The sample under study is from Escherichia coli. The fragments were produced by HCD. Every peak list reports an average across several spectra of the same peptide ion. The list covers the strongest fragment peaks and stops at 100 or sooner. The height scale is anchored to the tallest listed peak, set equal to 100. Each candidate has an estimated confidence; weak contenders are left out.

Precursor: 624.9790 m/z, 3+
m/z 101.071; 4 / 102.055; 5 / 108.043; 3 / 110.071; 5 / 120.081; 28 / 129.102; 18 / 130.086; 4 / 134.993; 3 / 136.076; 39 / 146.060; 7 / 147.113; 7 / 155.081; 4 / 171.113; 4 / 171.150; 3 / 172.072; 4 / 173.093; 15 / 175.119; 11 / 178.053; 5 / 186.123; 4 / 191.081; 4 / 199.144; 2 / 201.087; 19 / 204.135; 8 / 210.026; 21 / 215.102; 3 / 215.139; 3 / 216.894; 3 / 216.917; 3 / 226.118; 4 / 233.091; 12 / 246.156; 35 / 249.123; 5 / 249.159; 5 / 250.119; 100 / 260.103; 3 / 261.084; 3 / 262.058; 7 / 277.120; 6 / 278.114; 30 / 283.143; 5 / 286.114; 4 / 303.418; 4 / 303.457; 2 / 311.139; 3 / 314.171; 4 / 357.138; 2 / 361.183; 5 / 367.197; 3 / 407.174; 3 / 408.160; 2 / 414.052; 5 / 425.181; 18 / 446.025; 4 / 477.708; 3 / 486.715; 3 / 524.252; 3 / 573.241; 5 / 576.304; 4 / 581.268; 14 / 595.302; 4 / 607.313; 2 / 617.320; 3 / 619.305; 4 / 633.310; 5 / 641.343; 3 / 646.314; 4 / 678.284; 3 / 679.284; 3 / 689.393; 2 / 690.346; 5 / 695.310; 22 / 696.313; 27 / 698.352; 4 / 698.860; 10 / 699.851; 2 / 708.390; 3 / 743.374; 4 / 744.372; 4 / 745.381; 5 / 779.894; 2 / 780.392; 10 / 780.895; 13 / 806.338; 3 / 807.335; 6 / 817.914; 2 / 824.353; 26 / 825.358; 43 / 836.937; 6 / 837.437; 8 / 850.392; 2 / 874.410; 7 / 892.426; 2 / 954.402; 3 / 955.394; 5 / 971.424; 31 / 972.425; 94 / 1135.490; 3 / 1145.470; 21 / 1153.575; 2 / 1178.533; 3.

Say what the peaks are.
147.113 = y(1) +K | 204.135 = y(2) +G | 367.197 = y(3) +Y | 595.302 = y(5) +DL | 708.390 = y(6) +L | 1153.575 = y(10) | 641.343 = y(11) 2+ +K | 698.860 = y(12) 2+ +N[+0.9840] | 780.392 = y(13) 2+ +Y | 836.937 = y(14) 2+ +I | 201.087 = b(2) +AE | 314.171 = b(3) +I | 129.102 = y(1)-H2O | 130.086 = y(1)-NH3 | 186.123 = y(2)-H2O | 690.346 = y(12)-NH3 2+ | 892.426 = y(15)-H2O 2+ | 173.093 = a(2) | 619.305 = precursor-NH3 3+ | 102.055 = immonium E | 136.076 = immonium Y | 780.895 = y(13) 2+ isotope | 837.437 = y(14) 2+ isotope

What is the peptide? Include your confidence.
AEIYN[+0.9840]KDSN[+0.9840]KLDLYGK
P(correct): 99%

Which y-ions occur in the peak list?
y1, y2, y3, y5, y6, y10, y11, y12, y13 and y14.

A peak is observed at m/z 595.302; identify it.
The annotation at m/z 595.302 is y(5), which stands for the last 5 residues (DLYGK), charge 1+.